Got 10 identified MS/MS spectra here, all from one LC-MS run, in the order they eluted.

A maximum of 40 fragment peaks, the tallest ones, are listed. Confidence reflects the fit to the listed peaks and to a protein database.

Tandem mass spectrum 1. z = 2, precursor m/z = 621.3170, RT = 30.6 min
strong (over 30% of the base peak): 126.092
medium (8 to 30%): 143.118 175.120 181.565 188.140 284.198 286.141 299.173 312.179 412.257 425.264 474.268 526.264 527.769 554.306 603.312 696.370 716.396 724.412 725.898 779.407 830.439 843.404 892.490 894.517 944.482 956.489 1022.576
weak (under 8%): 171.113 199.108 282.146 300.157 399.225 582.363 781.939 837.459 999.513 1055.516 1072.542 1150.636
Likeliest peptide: DK[+42.0106]LM[+15.9949]K[+42.0106]SYTR (prob. 90%)
Annotated peaks: 175.120 = y(1)+ +R; 526.264 = y(4)+ +SYT; 696.370 = y(5)+ +K[+42.0106]; 843.404 = y(6)+ +M[+15.9949]; 956.489 = y(7)+ +L; 286.141 = b(2)+ +DK[+42.0106]; 399.225 = b(3)+ +L; 779.407 = y(6)-CH4SO+; 892.490 = y(7)-CH4SO+; 126.092 = immonium K(ac)-NH3; 143.118 = immonium K(ac)

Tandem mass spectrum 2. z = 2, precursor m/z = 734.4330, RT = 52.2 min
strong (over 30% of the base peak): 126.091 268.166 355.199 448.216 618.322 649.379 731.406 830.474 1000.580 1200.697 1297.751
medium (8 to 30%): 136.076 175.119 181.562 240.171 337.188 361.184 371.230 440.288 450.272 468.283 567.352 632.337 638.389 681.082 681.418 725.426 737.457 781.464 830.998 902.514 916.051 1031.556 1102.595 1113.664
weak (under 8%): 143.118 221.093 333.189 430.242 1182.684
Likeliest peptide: K[+42.0106]PSIK[+42.0106]VLK[+42.0106]SGER (prob. 90%)
Annotated peaks: 175.119 = y(1)+ +R; 361.184 = y(3)+ +GE; 448.216 = y(4)+ +S; 618.322 = y(5)+ +K[+42.0106]; 731.406 = y(6)+ +L; 830.474 = y(7)+ +V; 1000.580 = y(8)+ +K[+42.0106]; 1113.664 = y(9)+ +I; 1200.697 = y(10)+ +S; 1297.751 = y(11)+ +P; 649.379 = y(11)++; 268.166 = b(2)+ +K[+42.0106]P; 355.199 = b(3)+ +S; 468.283 = b(4)+ +I; 638.389 = b(5)+ +K[+42.0106]; 737.457 = b(6)+ +V; 1182.684 = y(10)-H2O+; 337.188 = b(3)-H2O+; 450.272 = b(4)-H2O+; 143.118 = a(1)+; 240.171 = a(2)+; 440.288 = a(4)+; 725.426 = p-H2O++; 371.230 = SIK[+42.0106] internal; 567.352 = PSIK[+42.0106]V internal; 126.091 = immonium K(ac)-NH3

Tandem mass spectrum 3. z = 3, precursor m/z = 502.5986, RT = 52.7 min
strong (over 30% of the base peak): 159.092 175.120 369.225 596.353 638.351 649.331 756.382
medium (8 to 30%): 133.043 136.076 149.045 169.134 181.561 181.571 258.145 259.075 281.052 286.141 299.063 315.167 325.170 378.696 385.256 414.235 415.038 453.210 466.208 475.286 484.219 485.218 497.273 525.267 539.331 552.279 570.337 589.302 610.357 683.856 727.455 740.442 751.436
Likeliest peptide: SK[+42.0106]GVSK[+42.0106]WPVYDR (prob. 85%)
Annotated peaks: 175.120 = y(1)+ +R; 453.210 = y(3)+ +YD; 552.279 = y(4)+ +V; 649.331 = y(5)+ +P; 325.170 = y(5)++; 258.145 = b(2)+ +SK[+42.0106]; 315.167 = b(3)+ +G; 414.235 = b(4)+ +V; 136.076 = immonium Y; 159.092 = immonium W

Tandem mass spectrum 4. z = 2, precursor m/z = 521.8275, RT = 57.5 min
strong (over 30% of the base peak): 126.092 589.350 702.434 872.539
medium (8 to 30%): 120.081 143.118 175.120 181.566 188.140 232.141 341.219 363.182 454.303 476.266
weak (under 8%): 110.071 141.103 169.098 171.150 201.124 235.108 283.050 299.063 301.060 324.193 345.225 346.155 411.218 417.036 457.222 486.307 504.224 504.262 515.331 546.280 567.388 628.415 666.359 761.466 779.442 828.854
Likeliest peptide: K[+42.0106]K[+42.0106]LLLMGR (prob. 90%)
Annotated peaks: 175.120 = y(1)+ +R; 232.141 = y(2)+ +G; 363.182 = y(3)+ +M; 476.266 = y(4)+ +L; 589.350 = y(5)+ +L; 702.434 = y(6)+ +L; 872.539 = y(7)+ +K[+42.0106]; 341.219 = b(2)+ +K[+42.0106]K[+42.0106]; 454.303 = b(3)+ +L; 567.388 = b(4)+ +L; 346.155 = y(3)-NH3+; 324.193 = b(2)-NH3+; 143.118 = a(1)+; 126.092 = immonium K(ac)-NH3

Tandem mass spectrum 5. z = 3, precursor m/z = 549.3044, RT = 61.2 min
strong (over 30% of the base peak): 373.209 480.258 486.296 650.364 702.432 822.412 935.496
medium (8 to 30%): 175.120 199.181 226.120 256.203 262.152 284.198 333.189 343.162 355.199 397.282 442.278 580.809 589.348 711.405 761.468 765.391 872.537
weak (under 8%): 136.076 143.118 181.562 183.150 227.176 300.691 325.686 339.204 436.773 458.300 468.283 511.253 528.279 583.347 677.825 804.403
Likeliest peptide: TTK[+42.0106]IPQIGDK[+42.0106]FASR (prob. 85%)
Annotated peaks: 175.120 = y(1)+ +R; 262.152 = y(2)+ +S; 333.189 = y(3)+ +A; 480.258 = y(4)+ +F; 650.364 = y(5)+ +K[+42.0106]; 325.686 = y(5)++; 765.391 = y(6)+ +D; 822.412 = y(7)+ +G; 935.496 = y(8)+ +I; 580.809 = y(10)++ +PQ; 373.209 = b(3)+ +TTK[+42.0106]; 486.296 = b(4)+ +I; 583.347 = b(5)+ +P; 711.405 = b(6)+ +Q; 804.403 = y(7)-H2O+; 355.199 = b(3)-H2O+; 468.283 = b(4)-H2O+; 458.300 = a(4)+; 226.120 = PQ internal; 256.203 = K[+42.0106]I-CO internal; 284.198 = K[+42.0106]I internal; 339.204 = IPQ internal; 343.162 = GDK[+42.0106] internal; 511.253 = PQIGD internal; 143.118 = immonium K(ac)

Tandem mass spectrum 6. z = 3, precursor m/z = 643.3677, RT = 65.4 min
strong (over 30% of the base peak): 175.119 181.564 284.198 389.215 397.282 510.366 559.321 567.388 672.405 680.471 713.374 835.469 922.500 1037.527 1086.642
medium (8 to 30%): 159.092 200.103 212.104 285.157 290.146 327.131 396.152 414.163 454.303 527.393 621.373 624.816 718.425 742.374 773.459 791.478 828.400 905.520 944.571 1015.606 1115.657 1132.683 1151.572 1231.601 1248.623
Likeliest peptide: IK[+42.0106]IIK[+42.0106]PNDSYIK[+42.0106]VDR (prob. 85%)
Annotated peaks: 175.119 = y(1)+ +R; 290.146 = y(2)+ +D; 389.215 = y(3)+ +V; 559.321 = y(4)+ +K[+42.0106]; 672.405 = y(5)+ +I; 835.469 = y(6)+ +Y; 922.500 = y(7)+ +S; 1037.527 = y(8)+ +D; 1151.572 = y(9)+ +N; 1248.623 = y(10)+ +P; 624.816 = y(10)++; 284.198 = b(2)+ +IK[+42.0106]; 397.282 = b(3)+ +I; 510.366 = b(4)+ +I; 680.471 = b(5)+ +K[+42.0106]; 1231.601 = y(10)-NH3+; 212.104 = PN internal; 327.131 = PND internal; 414.163 = PNDS internal; 567.388 = K[+42.0106]IIK[+42.0106] internal

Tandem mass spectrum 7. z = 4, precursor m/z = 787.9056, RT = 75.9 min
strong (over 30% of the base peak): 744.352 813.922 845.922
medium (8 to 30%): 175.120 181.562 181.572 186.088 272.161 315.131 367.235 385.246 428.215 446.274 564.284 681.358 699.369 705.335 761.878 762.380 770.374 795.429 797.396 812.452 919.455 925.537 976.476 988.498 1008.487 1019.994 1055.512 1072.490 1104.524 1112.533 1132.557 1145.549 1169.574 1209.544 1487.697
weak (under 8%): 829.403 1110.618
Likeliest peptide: ANELTK[+42.0106]LLNASNFPAITVHGHM[+15.9949]K[+42.0106]QEER (prob. 90%)
Annotated peaks: 175.120 = y(1)+ +R; 1072.490 = y(8)+; 1209.544 = y(9)+ +H; 705.335 = y(11)++ +TV; 761.878 = y(12)++ +I; 797.396 = y(13)++ +A; 845.922 = y(14)++ +P; 564.284 = y(14)+++; 919.455 = y(15)++ +F; 976.476 = y(16)++ +N; 1019.994 = y(17)++ +S; 1055.512 = y(18)++ +A; 1112.533 = y(19)++ +N; 186.088 = b(2)+ +AN; 315.131 = b(3)+ +E; 428.215 = b(4)+ +L; 699.369 = b(6)+ +TK[+42.0106]; 812.452 = b(7)+ +L; 925.537 = b(8)+ +L; 1110.618 = b(10)+ +NA; 813.922 = b(15)++; 1008.487 = y(8)-CH4SO+; 1145.549 = y(9)-CH4SO+; 681.358 = b(6)-H2O+; 795.429 = b(7)-NH3+; 272.161 = TK[+42.0106] internal; 367.235 = LTK[+42.0106]-H2O internal; 385.246 = LTK[+42.0106] internal; 762.380 = y(12)++ 13C

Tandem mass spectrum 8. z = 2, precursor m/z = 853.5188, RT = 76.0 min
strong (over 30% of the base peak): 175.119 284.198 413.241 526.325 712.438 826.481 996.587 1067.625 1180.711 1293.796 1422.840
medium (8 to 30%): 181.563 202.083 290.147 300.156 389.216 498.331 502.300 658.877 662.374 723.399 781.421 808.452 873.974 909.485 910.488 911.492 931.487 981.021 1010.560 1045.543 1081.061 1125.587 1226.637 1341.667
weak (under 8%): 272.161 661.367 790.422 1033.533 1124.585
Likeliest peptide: IK[+42.0106]ELIAK[+42.0106]NPLLVDR (prob. 90%)
Annotated peaks: 175.119 = y(1)+ +R; 290.147 = y(2)+ +D; 389.216 = y(3)+ +V; 502.300 = y(4)+ +L; 712.438 = y(6)+ +PL; 826.481 = y(7)+ +N; 996.587 = y(8)+ +K[+42.0106]; 1067.625 = y(9)+ +A; 1180.711 = y(10)+ +I; 1293.796 = y(11)+ +L; 1422.840 = y(12)+ +E; 284.198 = b(2)+ +IK[+42.0106]; 413.241 = b(3)+ +E; 526.325 = b(4)+ +L; 498.331 = a(4)+; 272.161 = K[+42.0106]E-CO internal; 300.156 = K[+42.0106]E internal

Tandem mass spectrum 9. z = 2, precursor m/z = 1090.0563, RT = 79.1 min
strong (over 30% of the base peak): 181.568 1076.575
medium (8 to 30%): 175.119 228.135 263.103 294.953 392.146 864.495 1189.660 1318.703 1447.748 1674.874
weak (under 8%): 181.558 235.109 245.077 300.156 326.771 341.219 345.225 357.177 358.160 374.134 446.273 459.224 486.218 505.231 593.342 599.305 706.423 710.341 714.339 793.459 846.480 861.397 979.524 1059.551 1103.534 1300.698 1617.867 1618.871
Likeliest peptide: FDELGK[+42.0106]EELPDASLFTK[+42.0106]R (prob. 90%)
Annotated peaks: 175.119 = y(1)+ +R; 345.225 = y(2)+ +K[+42.0106]; 446.273 = y(3)+ +T; 593.342 = y(4)+ +F; 706.423 = y(5)+ +L; 793.459 = y(6)+ +S; 864.495 = y(7)+ +A; 979.524 = y(8)+ +D; 1076.575 = y(9)+ +P; 1189.660 = y(10)+ +L; 1318.703 = y(11)+ +E; 1447.748 = y(12)+ +E; 1617.867 = y(13)+ +K[+42.0106]; 1674.874 = y(14)+ +G; 263.103 = b(2)+ +FD; 392.146 = b(3)+ +E; 505.231 = b(4)+ +L; 861.397 = b(7)+ +GK[+42.0106]E; 1103.534 = b(9)+ +EL; 846.480 = y(7)-H2O+; 1059.551 = y(9)-NH3+; 1300.698 = y(11)-H2O+; 374.134 = b(3)-H2O+; 235.109 = a(2)+; 228.135 = GK[+42.0106] internal; 245.077 = DE internal; 300.156 = K[+42.0106]E internal; 341.219 = LGK[+42.0106] internal; 357.177 = GK[+42.0106]E internal; 358.160 = DEL internal; 486.218 = GK[+42.0106]EE internal; 1618.871 = y(13)+ 13C

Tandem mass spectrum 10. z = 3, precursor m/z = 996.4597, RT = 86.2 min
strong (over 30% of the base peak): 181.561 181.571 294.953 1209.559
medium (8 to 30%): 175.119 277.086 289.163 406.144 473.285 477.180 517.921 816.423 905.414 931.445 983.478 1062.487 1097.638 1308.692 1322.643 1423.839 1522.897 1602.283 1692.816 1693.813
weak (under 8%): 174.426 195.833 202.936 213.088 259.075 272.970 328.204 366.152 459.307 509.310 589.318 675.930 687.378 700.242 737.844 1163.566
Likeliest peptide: EM[+15.9949]FAYAK[+42.0106]EHEPC[+57.0215]IIFMDEVDAIGGR isolated at M+1 (prob. 90%)
Annotated peaks: 175.119 = y(1)+ +R; 289.163 = y(3)+ +GG; 473.285 = y(5)+ +AI; 687.378 = y(7)+ +VD; 816.423 = y(8)+ +E; 931.445 = y(9)+ +D; 1062.487 = y(10)+ +M; 1209.559 = y(11)+ +F; 1322.643 = y(12)+ +I; 1692.816 = y(15)+ +PC[+57.0215]I; 277.086 = b(2)+ +EM[+15.9949]; 213.088 = b(2)-CH4SO+; 259.075 = b(2)-H2O+; 406.144 = b(3)-H2O+; 477.180 = b(4)-H2O+; 366.152 = M[+15.9949]FA internal; 1693.813 = y(15)+ 13C

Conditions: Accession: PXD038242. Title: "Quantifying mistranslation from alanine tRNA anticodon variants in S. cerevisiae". Source organism: Saccharomyces cerevisiae. Experimental condition: material: cells; medium: medium lacking leucine and uracil. Proteins were proteolysed with trypsin. Fragmentation: HCD; instrument: Orbitrap Eclipse.